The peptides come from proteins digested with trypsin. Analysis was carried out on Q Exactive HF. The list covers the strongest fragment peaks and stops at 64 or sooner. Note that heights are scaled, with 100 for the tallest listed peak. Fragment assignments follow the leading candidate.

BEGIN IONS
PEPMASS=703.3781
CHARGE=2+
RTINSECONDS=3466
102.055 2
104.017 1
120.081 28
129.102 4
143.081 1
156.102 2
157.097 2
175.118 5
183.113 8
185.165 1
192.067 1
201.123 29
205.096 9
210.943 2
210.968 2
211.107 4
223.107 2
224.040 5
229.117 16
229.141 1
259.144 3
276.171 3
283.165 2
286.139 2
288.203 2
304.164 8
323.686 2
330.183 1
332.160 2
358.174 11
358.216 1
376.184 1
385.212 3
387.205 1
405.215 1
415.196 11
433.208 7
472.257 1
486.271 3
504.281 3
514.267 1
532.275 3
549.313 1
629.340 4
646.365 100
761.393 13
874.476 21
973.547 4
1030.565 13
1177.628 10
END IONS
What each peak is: y1 at 175.118; y2 at 288.203; y4 at 549.313; y5 at 646.365; y6 at 761.393; y7 at 874.476; y8 at 973.547; y9 at 1030.565; y10 at 1177.628; b2 at 229.117; b3 at 376.184; b4 at 433.208; b5 at 532.275; y5-17 at 629.340; b2-18 at 211.107; b3-18 at 358.174; b4-18 at 415.196; b5-18 at 514.267; a1 at 102.055; a2 at 201.123; a4 at 405.215; a5 at 504.281; GV-28 internal at 129.102; GV internal at 157.097; FG internal at 205.096; VFG internal at 304.164; PFNI internal at 472.257; imm(F) at 120.081
Putative IDs:
1. EVFGVLDPFNIR (prob. 99%)
Mods: none | Monoisotopic mass: 1404.7402 Da | Precursor error: +1.1 ppm | Intensity explained: 86% | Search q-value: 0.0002 | Precursor neutral mass: 1404.742 Da